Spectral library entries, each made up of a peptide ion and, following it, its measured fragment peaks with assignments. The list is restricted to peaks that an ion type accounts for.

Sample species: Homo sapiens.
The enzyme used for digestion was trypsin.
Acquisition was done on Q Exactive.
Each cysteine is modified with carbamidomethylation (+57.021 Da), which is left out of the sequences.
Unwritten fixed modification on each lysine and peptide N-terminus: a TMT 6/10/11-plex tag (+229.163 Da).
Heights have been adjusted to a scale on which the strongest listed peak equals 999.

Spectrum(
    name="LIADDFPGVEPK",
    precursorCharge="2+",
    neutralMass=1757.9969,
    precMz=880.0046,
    ms2=[
    (120.081, 118, "imm(F)"),
    (230.170, 999, "whole tag"),
    (254.150, 92, "int PGV"),
    (315.260, 207, "a1"),
    (343.254, 542, "b1"),
    (376.276, 347, "y1"),
    (456.337, 184, "b2"),
    (473.328, 549, "y2"),
    (584.359, 82, "y3-H2O"),
    (642.402, 159, "b4"),
    (757.429, 629, "b5"),
    (855.514, 155, "y6"),
    (904.497, 152, "b6")
]
)
Assignment confidence: very strong

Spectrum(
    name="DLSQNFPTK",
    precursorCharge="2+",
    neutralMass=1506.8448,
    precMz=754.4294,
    ms2=[
    (216.098, 61, "int SQ"),
    (230.170, 999, "whole tag"),
    (345.197, 716, "b1"),
    (376.275, 324, "y1"),
    (430.286, 146, "a2"),
    (458.281, 227, "b2"),
    (477.324, 81, "y2"),
    (517.318, 66, "a3"),
    (527.302, 51, "b3-H2O"),
    (545.312, 190, "b3"),
    (574.376, 606, "y3"),
    (645.375, 89, "a4"),
    (655.359, 34, "b4-H2O"),
    (673.372, 198, "b4"),
    (721.444, 142, "y4"),
    (759.419, 110, "a5"),
    (787.414, 331, "b5"),
    (835.484, 42, "y5"),
    (906.485, 120, "a6"),
    (934.483, 101, "b6")
]
)
Assignment confidence: very strong

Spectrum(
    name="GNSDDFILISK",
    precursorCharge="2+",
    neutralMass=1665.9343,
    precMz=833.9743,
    ms2=[
    (120.081, 44, "imm(F)"),
    (230.170, 524, "whole tag"),
    (259.197, 30, "a1"),
    (287.192, 72, "b1"),
    (373.240, 58, "a2"),
    (376.188, 23, "int DFI"),
    (376.276, 197, "y1"),
    (401.234, 77, "b2"),
    (460.272, 57, "a3"),
    (463.308, 329, "y2"),
    (488.268, 43, "b3"),
    (576.392, 180, "y3"),
    (603.294, 240, "b4"),
    (689.476, 211, "y4"),
    (700.311, 32, "b5-H2O"),
    (718.321, 999, "b5"),
    (802.560, 80, "y5"),
    (837.394, 138, "a6"),
    (848.364, 27, "b6-NH3"),
    (865.388, 535, "b6"),
    (949.629, 94, "y6"),
    (950.479, 163, "a7"),
    (978.474, 432, "b7"),
    (1063.564, 73, "a8"),
    (1064.655, 42, "y7"),
    (1091.557, 365, "b8"),
    (1204.639, 100, "b9")
]
)
Assignment confidence: very strong